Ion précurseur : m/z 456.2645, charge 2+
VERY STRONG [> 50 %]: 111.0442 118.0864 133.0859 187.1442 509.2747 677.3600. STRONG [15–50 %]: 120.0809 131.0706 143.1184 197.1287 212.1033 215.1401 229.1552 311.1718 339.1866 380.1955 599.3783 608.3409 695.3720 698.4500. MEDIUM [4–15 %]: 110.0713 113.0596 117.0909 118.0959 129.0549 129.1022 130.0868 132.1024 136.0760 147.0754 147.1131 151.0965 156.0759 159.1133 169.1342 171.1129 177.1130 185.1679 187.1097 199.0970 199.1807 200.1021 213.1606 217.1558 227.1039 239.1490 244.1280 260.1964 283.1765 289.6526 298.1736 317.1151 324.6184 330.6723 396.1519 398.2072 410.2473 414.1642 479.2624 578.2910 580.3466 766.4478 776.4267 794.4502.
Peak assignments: y1 +V (118.0864); y2 +V (217.1558); b2 +VP (197.1287); b3 +T (298.1736); b5 +PN (509.2747); b6 +V (608.3409); b7 +S (695.3720); b8 +V (794.4502); b7-H2O (677.3600); b8-H2O (776.4267); a2 (169.1342); a6 (580.3466); a8 (766.4478); internal PNV (311.1718); internal PNVS (398.2072)
Candidate sequences:
  VPTPNVSVV - 0.98
Elemental formula: C41H70N10O13; Matched intensity: 35%; Backbone bonds with an ion: 6 of 8; Protein match: Glyceraldehyde-3-phosphate dehydrogenase (gapdh, Q5XJ10); Species: Danio rerio; Measured neutral mass: 910.514 Da; Termini: one end was not made by the enzyme; Order taken from the database: V1-P2, P4-N5

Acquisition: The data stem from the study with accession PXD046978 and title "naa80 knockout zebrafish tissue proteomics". In terms of species, the sample is from Danio rerio. Experimental condition: material: gut; genotype: wild type. Digest: trypsin. Data were collected with HCD fragmentation on Orbitrap Exploris 480.